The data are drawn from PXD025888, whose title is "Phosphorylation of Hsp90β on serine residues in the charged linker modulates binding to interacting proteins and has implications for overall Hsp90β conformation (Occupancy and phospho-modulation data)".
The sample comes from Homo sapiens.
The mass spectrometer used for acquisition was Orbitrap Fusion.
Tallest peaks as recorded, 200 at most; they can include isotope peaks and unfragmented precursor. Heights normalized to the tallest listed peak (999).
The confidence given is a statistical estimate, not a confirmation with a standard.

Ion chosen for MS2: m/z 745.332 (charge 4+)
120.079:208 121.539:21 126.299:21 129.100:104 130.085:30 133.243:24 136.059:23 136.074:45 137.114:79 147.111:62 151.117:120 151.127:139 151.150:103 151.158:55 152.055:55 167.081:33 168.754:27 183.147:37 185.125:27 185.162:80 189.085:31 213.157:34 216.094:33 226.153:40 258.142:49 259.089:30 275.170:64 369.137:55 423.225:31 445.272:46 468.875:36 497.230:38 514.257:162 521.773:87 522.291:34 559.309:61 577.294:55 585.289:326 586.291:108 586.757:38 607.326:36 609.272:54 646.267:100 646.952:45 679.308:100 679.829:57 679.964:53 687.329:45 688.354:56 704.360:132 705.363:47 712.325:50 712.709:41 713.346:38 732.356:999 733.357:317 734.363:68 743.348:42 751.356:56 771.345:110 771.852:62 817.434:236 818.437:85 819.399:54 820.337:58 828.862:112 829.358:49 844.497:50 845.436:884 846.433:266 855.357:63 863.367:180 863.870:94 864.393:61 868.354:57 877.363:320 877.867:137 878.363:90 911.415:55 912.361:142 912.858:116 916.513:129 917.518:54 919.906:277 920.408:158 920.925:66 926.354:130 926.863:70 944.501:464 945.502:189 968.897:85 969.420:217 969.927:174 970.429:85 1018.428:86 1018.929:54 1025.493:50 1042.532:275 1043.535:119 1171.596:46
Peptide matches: {"RLEDAFIVIS(+79.97)DS(+79.97)DGEEPKEENGLQK": 0.99}
PTMs: phosphorylation on S10 and phosphorylation on S12; Matched intensity: 66%; Backbone bonds with an ion: 14 of 24; Protein: BRCA1-A complex subunit RAP80 (UIMC1, Q96RL1); Location: 35-59; Residues whose order the peaks leave open: R1-D4, I9-D11, S12-D13, G14-E15, P17-E19, G22-L23
Annotated peaks:
120.079: immonium F
129.100: y1-H2O
130.085: y1-NH3
147.111: y1
185.162: internal-IV-CO
213.157: internal-IV
226.153: internal-PK
258.142: y2-NH3
259.089: internal-EE
275.170: y2
423.225: b7++
445.272: y4
497.230: b4-NH3
514.257: b4
521.773: y9++
559.309: y5
577.294: y10-H2O++
585.289: b5
586.291: b5 13C
679.308: y12++
688.354: y6
704.360: a6
705.363: a6 13C
732.356: b6
733.357: b6 13C
734.363: b6 13C2
771.345: y14-H3PO4++
771.852: y14-H3PO4++ 13C
820.337: y14++
828.862: y15-H3PO4++
829.358: y15-H3PO4++ 13C
845.436: b7
846.433: b7 13C
855.357: b15-H3PO4++
912.361: y16-H3PO4++
912.858: y16-H3PO4++ 13C
916.513: a8
917.518: a8 13C
919.906: b16-H3PO4++
920.408: b16-H3PO4++ 13C
920.925: b16-H3PO4++ 13C2
944.501: b8
945.502: b8 13C
968.897: b16++
1018.428: y18-H3PO4++
1018.929: y18-H3PO4++ 13C
1025.493: y9-NH3
1042.532: y9
1043.535: y9 13C
1171.596: y10